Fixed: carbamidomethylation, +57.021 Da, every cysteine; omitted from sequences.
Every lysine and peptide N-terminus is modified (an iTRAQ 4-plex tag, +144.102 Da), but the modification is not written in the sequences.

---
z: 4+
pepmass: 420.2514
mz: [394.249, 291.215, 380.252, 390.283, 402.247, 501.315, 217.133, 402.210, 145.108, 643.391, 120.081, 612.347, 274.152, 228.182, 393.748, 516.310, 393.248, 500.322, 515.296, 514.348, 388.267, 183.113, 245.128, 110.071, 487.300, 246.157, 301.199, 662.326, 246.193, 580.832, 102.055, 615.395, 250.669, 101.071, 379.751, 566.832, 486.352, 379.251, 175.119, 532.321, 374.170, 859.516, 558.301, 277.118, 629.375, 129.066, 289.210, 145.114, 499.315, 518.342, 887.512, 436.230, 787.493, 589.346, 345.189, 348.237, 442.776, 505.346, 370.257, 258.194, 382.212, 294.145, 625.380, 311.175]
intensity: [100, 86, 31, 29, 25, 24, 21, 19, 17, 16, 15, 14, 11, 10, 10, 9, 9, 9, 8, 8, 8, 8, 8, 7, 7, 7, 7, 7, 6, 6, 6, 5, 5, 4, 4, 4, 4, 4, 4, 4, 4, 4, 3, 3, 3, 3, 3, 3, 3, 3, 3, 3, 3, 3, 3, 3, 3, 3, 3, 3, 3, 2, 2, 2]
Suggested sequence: EAGLKPFEQVK
Match confidence: 99%
Mass error: -3.7 ppm; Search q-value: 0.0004; Species: Mus musculus
Ion assignments: 291.22 y1+ +K, 390.28 y2+ +V, 518.34 y3+ +Q, 274.15 b1+ +E, 345.19 b2+ +A, 402.21 b3+ +G, 515.30 b4+ +L, 787.49 b5+ +K, 394.25 b5++, 442.78 b6++ +P, 516.31 b7++ +F, 580.83 b8++ +E, 501.32 y3-NH3+, 629.38 y4-H2O+, 246.16 a1+, 487.30 a4+, 129.07 internal AG, 217.13 internal PF-CO, 245.13 internal PF, 277.12 internal FE, 370.26 internal KP, 374.17 internal PFE, 514.35 internal AGLK, 101.07 Q immonium, 102.06 E immonium, 120.08 F immonium, 145.11 tag ion

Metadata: Origin (species): Mus musculus. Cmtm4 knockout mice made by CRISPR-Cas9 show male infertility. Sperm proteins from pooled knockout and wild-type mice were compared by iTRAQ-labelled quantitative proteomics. Recorded for this sample: material: sperm; itraq mix: Cmtm4 knockout and wild type. The protease here was trypsin. Spectra were acquired on Q Exactive.